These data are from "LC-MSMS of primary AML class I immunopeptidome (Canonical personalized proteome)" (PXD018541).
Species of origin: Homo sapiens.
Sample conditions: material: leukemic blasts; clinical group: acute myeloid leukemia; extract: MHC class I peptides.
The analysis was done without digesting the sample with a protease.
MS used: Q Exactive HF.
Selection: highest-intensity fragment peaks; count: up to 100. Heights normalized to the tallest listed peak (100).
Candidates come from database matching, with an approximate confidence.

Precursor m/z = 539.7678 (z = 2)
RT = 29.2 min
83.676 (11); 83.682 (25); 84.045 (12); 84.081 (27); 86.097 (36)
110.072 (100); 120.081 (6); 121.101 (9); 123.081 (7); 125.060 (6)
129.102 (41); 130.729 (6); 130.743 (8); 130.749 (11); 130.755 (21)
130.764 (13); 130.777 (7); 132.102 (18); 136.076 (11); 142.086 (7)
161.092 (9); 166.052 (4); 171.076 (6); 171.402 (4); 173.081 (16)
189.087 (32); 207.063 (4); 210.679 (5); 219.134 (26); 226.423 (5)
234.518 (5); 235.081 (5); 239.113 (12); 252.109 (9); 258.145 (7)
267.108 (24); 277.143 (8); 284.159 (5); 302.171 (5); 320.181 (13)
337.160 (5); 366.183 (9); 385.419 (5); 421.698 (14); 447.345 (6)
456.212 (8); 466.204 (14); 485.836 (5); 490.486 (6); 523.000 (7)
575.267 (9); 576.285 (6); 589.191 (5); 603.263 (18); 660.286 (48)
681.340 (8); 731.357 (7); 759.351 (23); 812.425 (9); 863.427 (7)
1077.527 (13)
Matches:
1) HEAQHGVTSL, secure, 99%
Modified residues: none | Chemical formula: C45H71N15O16 | Error: +0.7 ppm | Explained intensity: 55% | Bonds covered: 7 of 9 | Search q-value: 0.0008 | Protein match: POZ-, AT hook-, and zinc finger-containing protein 1 (PATZ1, Q9HBE1) | Residues: 310-319 | Species: Homo sapiens | Residues whose order the peaks leave open: H1-E2, A3-Q4
Matched peaks: Imm-H = 110.072 | b6 = 660.286 | Imm-L/I = 86.097 | int(TS) = 189.087 | y2 = 219.134 | b2 = 267.108 | b7 = 759.351 | b5 = 603.263 | y1 = 132.102 | b8-H2O++ = 421.698 | b4 = 466.204 | y3 = 320.181 | Imm-E-H2O = 84.045 | a2 = 239.113 | int(TS-CO) = 161.092 | y8 = 812.425 | a5 = 575.267 | a7 = 731.357 | int(GVT) = 258.145 | int(TS-H2O) = 171.076 | y3-H2O = 302.171 | int(AQH) = 337.160